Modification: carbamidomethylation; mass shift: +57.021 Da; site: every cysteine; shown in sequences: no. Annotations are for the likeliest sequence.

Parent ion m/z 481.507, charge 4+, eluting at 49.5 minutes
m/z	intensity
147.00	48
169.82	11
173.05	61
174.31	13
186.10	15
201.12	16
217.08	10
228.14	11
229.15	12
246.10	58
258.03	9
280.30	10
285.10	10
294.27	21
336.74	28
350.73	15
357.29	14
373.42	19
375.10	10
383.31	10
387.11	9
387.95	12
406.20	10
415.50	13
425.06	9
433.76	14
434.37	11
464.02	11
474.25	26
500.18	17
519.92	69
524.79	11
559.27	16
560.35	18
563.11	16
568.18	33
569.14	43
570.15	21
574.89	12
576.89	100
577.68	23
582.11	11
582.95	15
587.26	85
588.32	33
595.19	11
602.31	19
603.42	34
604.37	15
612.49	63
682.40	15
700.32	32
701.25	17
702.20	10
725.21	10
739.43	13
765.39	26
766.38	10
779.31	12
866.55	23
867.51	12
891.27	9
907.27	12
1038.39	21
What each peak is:
y_1	147.00
y_2	246.10
y_3	375.10
y_4	474.25
y_5	602.31
y_6	765.39
y_6(2+)	383.31
y_7	866.55
y_7(2+)	433.76
y_9(2+)	519.92
y_10(2+)	576.89
y_11(2+)	612.49
b_2	201.12
b_5	587.26
b_5(2+)	294.27
b_6	700.32
b_6(2+)	350.73
b_13(2+)	725.21
y_2-H2O	228.14
y_11-H2O(2+)	603.42
a_2	173.05
a_5	559.27
b_5 13C	588.32
b_6 13C	701.25
y_6 13C	766.38
y_7 13C	867.51
Hits: {"SLKEELANGDTYKVEVK": "high, 99%"}
Elemental formula: C84H139N21O30 | Calculated monoisotopic mass: 1921.9997 Da | Explained intensity: 60% | From protein: Copper amine oxidase domain protein (HMPREF0389_01225, D6GSY8) | Location: 309-325 | Measured neutral mass: 1921.999 Da

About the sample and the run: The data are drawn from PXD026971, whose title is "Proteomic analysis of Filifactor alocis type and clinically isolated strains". The material is from Filifactor alocis. Recorded for this sample: material: cells; medium: fastidious anaerobe agar; time: 3 days; extract: tryptic digest (PreOmics iST). Protease used: trypsin. The fragmentation method was HCD, and the measurements were made on Orbitrap Fusion. The fragment scans are low resolution (about ±0.5 m/z).